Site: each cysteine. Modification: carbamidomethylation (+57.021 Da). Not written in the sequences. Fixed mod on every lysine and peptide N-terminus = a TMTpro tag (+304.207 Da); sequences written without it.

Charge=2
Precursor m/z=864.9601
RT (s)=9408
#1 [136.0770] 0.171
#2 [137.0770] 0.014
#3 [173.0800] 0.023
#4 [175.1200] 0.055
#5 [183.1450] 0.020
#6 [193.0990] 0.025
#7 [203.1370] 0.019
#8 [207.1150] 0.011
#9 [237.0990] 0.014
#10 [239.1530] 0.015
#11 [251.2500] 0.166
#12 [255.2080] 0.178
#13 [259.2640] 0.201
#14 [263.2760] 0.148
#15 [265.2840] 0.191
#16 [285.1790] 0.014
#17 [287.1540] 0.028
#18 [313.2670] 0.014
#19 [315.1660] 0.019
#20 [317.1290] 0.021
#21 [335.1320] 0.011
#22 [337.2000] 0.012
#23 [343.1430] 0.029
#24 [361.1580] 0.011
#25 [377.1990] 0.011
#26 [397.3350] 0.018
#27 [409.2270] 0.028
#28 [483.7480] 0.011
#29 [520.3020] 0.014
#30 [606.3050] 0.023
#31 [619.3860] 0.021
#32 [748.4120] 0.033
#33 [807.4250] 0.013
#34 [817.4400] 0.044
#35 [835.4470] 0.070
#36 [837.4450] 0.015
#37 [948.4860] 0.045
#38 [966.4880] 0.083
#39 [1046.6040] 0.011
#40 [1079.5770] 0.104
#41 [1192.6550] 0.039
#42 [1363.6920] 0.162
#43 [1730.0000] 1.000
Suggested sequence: SQVESMLINGYAL
P(correct): 0.99
Monoisotopic mass: 1727.9089 Da
Error: -1.9 ppm
Cleavages seen: 7 of 12
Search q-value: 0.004
Protein: T-complex protein 1 subunit alpha (TCP1, P18279)
Organism: Cricetulus griseus
Stretches of unproven order: S1-Q2, V3-E4, N9-Y11, A12-L13
Ion assignments: 136.08 = Y immonium, 203.14 = y(2), 520.30 = b(2), 748.41 = b(4), 817.44 = b(5)-H2O, 835.45 = b(5), 948.49 = b(6)-H2O, 966.49 = b(6), 1079.58 = b(7), 1192.66 = b(8)

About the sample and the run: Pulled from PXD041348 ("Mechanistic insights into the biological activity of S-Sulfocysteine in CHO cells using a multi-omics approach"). The sample under study is from Cricetulus griseus. Conditions of this sample: run type: fraction series; strain: CHO-K1 GS; material: cells; extract: tryptic peptides, high pH reversed-phase fraction; fraction: fraction 3. The proteins had been digested by trypsin. Spectrometer: timsTOF Pro.